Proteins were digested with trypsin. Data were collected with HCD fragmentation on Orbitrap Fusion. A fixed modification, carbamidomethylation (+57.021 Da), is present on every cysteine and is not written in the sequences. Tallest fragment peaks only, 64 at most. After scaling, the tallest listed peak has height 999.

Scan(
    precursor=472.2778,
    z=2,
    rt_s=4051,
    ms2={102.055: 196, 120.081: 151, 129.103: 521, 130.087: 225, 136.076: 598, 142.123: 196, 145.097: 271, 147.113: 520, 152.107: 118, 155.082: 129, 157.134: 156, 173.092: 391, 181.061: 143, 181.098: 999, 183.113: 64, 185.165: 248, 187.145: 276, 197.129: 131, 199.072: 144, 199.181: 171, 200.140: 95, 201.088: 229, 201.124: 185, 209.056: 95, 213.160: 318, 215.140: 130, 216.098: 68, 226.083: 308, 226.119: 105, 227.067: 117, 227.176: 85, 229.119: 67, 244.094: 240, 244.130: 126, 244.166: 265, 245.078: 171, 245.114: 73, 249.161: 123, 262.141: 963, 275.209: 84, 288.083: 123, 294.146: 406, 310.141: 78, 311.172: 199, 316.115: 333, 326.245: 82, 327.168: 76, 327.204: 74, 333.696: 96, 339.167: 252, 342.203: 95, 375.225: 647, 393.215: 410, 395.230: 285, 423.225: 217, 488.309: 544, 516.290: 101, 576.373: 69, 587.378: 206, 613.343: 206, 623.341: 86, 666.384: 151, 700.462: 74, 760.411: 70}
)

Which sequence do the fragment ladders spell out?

The precursor appears at m/z 472.2778 with charge 2+; its neutral mass is 942.541 Da.

Reading from the C-terminal end, the y series starts at water plus a proton (19.018):
y1 147.113: +128.095 = K
y2 262.141: +115.028 = D
y3 375.225: +113.084 = L/I
y4 488.309: +113.084 = L/I
y5 587.378: +99.069 = V
y6 700.462: +113.084 = L/I
From: last y ion; to: whole peptide (MH+); difference: 243.09 = maybe D + Q, or E + N, or G + W; order not shown

Partial sequence: <gap 243.09>LVLLDK. Read L as L or I.

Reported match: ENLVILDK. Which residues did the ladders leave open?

243.09 = EN (calculated 243.086)
Calculated mass 942.539 Da; observed 942.541 Da.

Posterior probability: 0.99
Peak identities: 102.055 (a1+), 129.103 (y1-H2O+), 130.087 (y1-NH3+), 147.113 (y1+), 216.098 (a2+), 226.083 (b2-H2O+), 227.067 (b2-NH3+), 244.094 (b2+), 244.130 (y2-H2O+), 245.114 (y2-NH3+), 262.141 (y2+), 326.245 (LVI internal), 327.204 (NLV internal), 339.167 (b3-H2O+), 342.203 (ILD internal), 375.225 (y3+), 488.309 (y4+), 587.378 (y5+), 700.462 (y6+)